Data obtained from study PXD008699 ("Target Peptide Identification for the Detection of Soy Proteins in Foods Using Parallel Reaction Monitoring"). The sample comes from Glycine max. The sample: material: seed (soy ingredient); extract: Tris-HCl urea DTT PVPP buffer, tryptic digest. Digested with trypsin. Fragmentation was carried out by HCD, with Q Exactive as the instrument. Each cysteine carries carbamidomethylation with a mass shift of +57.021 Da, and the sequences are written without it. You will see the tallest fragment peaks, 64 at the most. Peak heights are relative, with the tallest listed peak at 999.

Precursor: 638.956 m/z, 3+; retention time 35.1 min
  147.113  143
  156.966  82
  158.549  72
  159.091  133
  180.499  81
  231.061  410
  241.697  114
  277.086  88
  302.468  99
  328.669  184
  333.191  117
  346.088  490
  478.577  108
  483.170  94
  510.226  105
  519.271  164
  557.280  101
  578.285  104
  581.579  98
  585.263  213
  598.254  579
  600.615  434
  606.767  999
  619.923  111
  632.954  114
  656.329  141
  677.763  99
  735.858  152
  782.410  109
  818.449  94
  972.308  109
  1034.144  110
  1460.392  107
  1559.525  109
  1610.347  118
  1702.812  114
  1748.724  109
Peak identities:
147.113 → y1
159.091 → W immonium
231.061 → b2
328.669 → y4^2
333.191 → y2
346.088 → b3
510.226 → internal HWW
519.271 → y3
557.280 → y8^2
600.615 → y14^3
632.954 → precursor-18^3
656.329 → y4
735.858 → y11^2
Peptide call: DDDVKNDSELQHWWK
Confidence: 99%
PTMs: none; Chemical formula: C84H119N23O29; Share of listed intensity explained: 41%; Order not fixed by the main ion series: K5-D7, S8-Q11